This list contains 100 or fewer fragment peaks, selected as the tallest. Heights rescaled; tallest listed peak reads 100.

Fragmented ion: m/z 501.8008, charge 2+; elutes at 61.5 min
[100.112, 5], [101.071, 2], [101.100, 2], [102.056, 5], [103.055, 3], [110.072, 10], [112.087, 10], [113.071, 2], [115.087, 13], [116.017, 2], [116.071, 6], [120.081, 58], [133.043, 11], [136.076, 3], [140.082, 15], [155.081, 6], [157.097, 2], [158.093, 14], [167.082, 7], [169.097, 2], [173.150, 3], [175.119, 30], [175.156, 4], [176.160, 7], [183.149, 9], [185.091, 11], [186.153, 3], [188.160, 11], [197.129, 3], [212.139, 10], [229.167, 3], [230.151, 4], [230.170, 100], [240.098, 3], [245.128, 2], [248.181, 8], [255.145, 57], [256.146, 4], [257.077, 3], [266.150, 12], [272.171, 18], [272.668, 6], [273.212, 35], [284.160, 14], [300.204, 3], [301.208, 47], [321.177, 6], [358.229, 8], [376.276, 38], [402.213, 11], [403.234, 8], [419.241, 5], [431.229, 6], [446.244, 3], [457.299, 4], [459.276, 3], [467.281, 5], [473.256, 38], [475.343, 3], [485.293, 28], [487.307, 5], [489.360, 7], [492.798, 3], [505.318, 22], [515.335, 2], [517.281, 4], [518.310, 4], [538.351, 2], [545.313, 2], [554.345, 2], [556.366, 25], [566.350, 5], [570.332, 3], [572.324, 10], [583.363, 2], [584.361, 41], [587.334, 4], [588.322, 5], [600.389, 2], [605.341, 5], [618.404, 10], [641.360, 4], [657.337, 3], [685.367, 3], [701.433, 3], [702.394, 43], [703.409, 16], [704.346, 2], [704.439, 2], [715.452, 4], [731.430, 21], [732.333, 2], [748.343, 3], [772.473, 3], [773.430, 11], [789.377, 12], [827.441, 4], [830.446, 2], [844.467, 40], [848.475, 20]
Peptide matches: {"(+229.16)-APSVFPR": "99%"}
Mods: a TMT 6/10/11-plex tag on the N-terminus | Formula: C44[13C]4H76N11[15N]O11 | Error: +0.9 ppm | Matched intensity: 54% | Neutral mass: 1001.587 Da
Peak annotations:
whole tag: 230.170
imm F: 120.081
y2-NH3: 255.145
b1: 301.208
y6: 702.394
b4: 584.361
a1: 273.212
y1: 175.119
b3: 485.293
a4: 556.366
b5: 731.430
y2: 272.171
y1-NH3: 158.093
int PSV: 284.160
int PSV-H2O: 266.150
y3-NH3: 402.213
imm R-NH3: 112.087
int PSVF: 431.229
y3: 419.241
b4-H2O: 566.350
y5: 605.341
b3-H2O: 467.281
y4: 518.310
y5-H2O: 587.334
a3: 457.299
y6-NH3: 685.367
p-H2O 2+: 492.798

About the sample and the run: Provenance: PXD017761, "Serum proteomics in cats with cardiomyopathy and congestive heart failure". The biological source of the sample is Felis catus. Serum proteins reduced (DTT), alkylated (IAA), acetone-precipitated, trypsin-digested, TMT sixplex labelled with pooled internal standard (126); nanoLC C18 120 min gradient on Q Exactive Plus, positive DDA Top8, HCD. Recorded for this sample: material: serum. The protease used was trypsin.